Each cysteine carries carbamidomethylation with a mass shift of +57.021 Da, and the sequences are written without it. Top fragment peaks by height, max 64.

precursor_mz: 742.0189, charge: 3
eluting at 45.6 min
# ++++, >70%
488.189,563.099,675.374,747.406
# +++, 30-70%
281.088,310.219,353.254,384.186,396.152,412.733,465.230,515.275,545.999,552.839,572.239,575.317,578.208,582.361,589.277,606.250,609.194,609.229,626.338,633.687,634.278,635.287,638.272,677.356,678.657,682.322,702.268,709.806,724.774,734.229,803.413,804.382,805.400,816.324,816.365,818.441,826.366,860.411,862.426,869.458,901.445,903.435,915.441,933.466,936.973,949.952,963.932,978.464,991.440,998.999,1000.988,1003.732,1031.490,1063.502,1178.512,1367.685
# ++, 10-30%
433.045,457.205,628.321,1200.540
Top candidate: GNGCVPIYGLMEDAATAEISR
Estimated confidence: 85%
Runners-up: another sequence or form (prob. 15%)
Modifications: only the fixed ones; Formula: C93H150N26O33S2; Monoisotopic mass: 2223.0300 Da; Matched intensity: 16%; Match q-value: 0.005; Taxon: Escherichia coli; Cleavage: one end was not made by the enzyme
Labelled peaks: y5 575.32; y7 +AT 747.41; y8 +A 818.44; y9 +D 933.47; y13(2+) 682.32; b5 488.19; b10 1031.49; y9-H2O 915.44; y16-NH3(2+) 860.41

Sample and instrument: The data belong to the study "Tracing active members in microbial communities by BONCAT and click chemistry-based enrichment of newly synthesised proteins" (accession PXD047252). Species listed for the study: Saccharomyces cerevisiae and Escherichia coli str. K-12 substr. W3110. Experimental condition: extract: newly synthesised protein eluate (amino acid-blocked streptavidin beads). Protein digestion was performed with trypsin. These spectra were measured on Bruker Daltonics timsTOF series.